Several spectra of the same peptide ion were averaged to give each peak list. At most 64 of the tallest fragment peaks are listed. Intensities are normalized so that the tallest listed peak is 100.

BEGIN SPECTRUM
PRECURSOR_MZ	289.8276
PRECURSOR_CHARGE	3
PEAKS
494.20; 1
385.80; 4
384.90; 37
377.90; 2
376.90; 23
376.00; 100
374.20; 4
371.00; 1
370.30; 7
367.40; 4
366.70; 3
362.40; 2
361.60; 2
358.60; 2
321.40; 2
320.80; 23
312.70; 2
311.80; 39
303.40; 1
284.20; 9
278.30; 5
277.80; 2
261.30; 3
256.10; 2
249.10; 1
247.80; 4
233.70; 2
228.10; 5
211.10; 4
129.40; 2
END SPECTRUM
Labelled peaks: [(211.10, "b2-NH3"), (228.10, "b2"), (256.10, "y4(2+)"), (261.30, "y2"), (284.20, "prec-H2O(3+)"), (311.80, "y5-H2O(2+)"), (320.80, "y5(2+)"), (374.20, "y3"), (384.90, "y6(2+)")]
Best match: VQEHLNK, probability 99%
PTMs: none
Molecular formula: C37H62N12O12
Intensity explained: 42%
Bond coverage: 5 of 6
Species: Escherichia coli

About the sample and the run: Sample from Escherichia coli. Method used for fragmentation: CID. Fragments were measured at unit resolution, so match them within 0.5 m/z.